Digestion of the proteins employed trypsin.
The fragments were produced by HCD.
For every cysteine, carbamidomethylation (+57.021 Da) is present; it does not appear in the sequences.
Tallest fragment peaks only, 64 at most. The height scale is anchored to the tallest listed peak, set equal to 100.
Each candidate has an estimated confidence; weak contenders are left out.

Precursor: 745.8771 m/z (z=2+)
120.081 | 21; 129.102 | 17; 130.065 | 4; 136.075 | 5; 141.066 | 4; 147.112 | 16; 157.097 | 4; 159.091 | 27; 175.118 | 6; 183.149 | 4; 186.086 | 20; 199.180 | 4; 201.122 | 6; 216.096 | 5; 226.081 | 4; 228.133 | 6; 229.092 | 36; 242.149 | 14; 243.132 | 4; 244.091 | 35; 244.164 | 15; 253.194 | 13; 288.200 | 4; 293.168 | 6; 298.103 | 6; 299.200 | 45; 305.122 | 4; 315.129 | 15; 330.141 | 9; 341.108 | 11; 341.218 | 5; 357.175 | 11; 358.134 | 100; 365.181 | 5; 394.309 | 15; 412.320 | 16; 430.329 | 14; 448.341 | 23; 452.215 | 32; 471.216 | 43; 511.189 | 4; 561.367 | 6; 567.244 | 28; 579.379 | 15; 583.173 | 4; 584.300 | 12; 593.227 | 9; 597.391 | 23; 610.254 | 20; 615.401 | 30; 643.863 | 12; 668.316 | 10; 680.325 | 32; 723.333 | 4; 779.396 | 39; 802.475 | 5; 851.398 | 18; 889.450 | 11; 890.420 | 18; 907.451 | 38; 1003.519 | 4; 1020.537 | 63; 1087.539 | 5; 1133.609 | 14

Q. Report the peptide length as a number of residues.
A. Peptide length = 13 residues.

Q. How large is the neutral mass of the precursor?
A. First m/z − 1.00728, then × 2: 1489.740 Da.

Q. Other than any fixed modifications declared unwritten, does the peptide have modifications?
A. Yes. Present: carbamylation on the N-terminus.

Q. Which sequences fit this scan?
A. (+43.01)-ANELLQVIDSSMK
Assignment confidence: 99%

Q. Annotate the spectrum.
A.
358.134 b3
1020.537 y9
471.216 b4
779.396 y7
907.451 y8
229.092 b2
244.091 internal NE
680.325 y6
452.215 y4
567.244 y5
890.420 y8-17
129.102 y1-18
147.112 y1
1133.609 y10
242.149 internal LQ
584.300 b5
889.450 y8-18
341.108 b3-17
357.175 internal NEL
330.141 a3
228.133 internal QV
216.096 internal NE-28
365.181 y3
341.218 internal LQV
1003.519 y9-17
226.081 internal NE-18
243.132 internal EL